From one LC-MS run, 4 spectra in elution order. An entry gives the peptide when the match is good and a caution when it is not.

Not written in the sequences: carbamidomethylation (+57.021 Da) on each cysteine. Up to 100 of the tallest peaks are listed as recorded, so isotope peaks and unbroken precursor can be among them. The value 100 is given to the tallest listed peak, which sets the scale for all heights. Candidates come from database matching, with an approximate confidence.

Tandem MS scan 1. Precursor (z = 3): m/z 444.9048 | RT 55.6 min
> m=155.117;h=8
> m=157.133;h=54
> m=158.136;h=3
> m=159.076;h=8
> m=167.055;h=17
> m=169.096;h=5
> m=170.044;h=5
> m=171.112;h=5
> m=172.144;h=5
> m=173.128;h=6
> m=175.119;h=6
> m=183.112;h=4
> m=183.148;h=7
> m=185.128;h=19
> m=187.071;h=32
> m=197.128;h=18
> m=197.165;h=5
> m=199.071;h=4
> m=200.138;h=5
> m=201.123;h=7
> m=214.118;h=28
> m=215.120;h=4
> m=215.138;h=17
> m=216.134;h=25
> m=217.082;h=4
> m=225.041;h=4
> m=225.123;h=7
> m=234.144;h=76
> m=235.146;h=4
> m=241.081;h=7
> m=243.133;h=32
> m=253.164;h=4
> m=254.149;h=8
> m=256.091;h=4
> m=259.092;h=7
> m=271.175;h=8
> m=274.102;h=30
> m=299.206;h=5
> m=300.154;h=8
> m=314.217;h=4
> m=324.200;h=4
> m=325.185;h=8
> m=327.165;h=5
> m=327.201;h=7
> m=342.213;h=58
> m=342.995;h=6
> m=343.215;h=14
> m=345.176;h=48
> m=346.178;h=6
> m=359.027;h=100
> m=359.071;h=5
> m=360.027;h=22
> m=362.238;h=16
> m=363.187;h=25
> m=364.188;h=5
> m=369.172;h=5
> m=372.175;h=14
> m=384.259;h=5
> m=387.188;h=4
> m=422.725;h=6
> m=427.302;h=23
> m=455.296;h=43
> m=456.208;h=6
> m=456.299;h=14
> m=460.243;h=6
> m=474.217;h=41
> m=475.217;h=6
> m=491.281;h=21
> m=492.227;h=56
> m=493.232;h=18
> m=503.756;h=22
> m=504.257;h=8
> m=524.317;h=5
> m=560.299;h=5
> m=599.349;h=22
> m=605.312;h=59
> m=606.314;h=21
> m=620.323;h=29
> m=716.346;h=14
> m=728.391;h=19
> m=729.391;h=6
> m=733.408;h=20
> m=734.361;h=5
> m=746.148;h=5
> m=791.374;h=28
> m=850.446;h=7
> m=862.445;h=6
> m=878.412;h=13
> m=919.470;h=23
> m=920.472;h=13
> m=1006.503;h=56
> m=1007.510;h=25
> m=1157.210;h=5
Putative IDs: no reliable match

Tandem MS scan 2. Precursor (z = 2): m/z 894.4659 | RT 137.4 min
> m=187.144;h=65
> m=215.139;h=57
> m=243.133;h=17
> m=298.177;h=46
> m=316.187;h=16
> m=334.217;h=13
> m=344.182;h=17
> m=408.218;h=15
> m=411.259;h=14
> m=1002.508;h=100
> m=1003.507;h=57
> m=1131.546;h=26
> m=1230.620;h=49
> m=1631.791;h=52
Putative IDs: unassigned

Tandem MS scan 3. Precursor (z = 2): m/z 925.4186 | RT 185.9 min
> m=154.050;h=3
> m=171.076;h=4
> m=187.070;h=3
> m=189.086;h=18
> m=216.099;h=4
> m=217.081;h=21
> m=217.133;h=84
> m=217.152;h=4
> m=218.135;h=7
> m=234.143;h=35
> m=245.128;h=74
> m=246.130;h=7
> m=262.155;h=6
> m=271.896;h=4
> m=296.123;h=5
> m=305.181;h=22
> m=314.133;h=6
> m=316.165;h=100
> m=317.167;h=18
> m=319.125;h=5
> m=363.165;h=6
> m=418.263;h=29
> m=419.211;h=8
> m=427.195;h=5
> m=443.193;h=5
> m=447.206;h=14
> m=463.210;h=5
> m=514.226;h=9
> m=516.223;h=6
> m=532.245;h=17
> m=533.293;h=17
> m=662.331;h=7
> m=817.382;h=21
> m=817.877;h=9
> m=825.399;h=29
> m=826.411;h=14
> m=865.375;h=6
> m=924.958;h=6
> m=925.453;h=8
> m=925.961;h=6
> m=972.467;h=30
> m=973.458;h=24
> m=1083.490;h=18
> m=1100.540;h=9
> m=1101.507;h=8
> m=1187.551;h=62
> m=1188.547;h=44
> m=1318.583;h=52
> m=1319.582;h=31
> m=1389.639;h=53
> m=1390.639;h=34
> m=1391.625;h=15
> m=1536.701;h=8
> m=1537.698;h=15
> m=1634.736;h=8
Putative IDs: no peptide assigned

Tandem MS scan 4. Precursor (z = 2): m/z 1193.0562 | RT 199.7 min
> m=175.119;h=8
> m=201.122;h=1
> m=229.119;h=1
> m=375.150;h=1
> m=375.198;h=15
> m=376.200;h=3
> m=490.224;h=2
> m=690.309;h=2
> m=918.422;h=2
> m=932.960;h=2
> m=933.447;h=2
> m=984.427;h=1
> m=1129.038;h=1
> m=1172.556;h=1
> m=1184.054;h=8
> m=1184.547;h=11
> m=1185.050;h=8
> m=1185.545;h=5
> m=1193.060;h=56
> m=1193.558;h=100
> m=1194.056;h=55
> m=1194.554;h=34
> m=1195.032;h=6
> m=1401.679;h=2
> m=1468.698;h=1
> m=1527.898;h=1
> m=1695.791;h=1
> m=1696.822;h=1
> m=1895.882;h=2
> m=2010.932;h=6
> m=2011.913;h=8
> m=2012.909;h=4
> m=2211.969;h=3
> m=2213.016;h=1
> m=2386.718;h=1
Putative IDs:
  EVYEALQELLAGEVEAEDAER with a sodium ion in place of a proton (+21.982 Da); the site is not settled - 0.40
Ions assigned: 175.119 -> y1; 375.198 -> y3; 490.224 -> y4; 690.309 -> y6; 918.422 -> y8; 1401.679 -> y13; 229.119 -> b2; 984.427 -> b8; 1695.791 -> b15; 1895.882 -> b17; 2010.932 -> b18; 201.122 -> a2; 1184.054 -> precursor-H2O^2+; 1193.060 -> precursor^2+; 376.200 -> y3 M+1; 1184.547 -> precursor-H2O^2+ M+1; 1185.050 -> precursor-H2O^2+ M+2; 1185.545 -> precursor-H2O^2+ M+3; 1193.558 -> precursor^2+ M+1; 1194.056 -> precursor^2+ M+2; 1194.554 -> precursor^2+ M+3

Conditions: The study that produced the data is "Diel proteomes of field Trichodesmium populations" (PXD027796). Experimental condition: organism: Trichodesmium; material: colonies of mixed morphology; setting: open ocean surface, subtropical Atlantic; extract: SDS protein extract, tryptic digest. The proteins were cleaved with trypsin. The spectra were recorded on Q Exactive HF.